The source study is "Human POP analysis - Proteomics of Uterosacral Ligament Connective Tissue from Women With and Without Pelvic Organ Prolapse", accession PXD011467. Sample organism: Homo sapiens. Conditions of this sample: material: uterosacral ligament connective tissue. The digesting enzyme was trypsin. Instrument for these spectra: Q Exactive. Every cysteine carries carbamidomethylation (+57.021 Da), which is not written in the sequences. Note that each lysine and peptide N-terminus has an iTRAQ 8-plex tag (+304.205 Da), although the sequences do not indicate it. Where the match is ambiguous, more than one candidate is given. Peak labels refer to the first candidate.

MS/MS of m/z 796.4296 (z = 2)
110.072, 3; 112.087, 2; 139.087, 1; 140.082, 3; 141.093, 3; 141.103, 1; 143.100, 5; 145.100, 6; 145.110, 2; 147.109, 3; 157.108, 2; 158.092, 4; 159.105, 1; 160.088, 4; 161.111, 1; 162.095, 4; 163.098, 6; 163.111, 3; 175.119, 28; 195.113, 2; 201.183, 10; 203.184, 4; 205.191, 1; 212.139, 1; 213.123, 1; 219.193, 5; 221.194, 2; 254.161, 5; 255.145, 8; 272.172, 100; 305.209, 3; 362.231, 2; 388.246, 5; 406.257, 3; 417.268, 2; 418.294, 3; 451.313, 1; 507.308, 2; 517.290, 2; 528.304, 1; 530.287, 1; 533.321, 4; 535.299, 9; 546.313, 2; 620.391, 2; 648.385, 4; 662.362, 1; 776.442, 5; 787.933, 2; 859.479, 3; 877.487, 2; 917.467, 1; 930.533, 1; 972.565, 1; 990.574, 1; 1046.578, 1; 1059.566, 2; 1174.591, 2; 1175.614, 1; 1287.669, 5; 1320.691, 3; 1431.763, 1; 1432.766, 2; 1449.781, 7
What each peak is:
175.119  y1 +R
272.172  y2 +P
406.257  b1 +T
535.299  b2 +E
648.385  b3 +L
776.442  b4 +Q
877.487  b5 +T
990.574  b6 +I
1320.691  b9 +TND
157.108  y1-H2O
158.092  y1-NH3
254.161  y2-H2O
255.145  y2-NH3
517.290  b2-H2O
859.479  b5-H2O
972.565  b6-H2O
507.308  a2
620.391  a3
112.087  R-NH3 immonium
305.209  intact tag
First choice: TELQTITNDPR (firm, 99%)
PTMs: only the fixed ones
Chemical formula: C60[13C]7H114N19[15N]O24
Theoretical neutral mass: 1590.8520 Da
Mass error: -4.6 ppm
Intensity explained: 61%
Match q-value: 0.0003
From protein: Collagen alpha-3(VI) chain (COL6A3, P12111)
Species: Homo sapiens
Precursor neutral mass: 1590.845 Da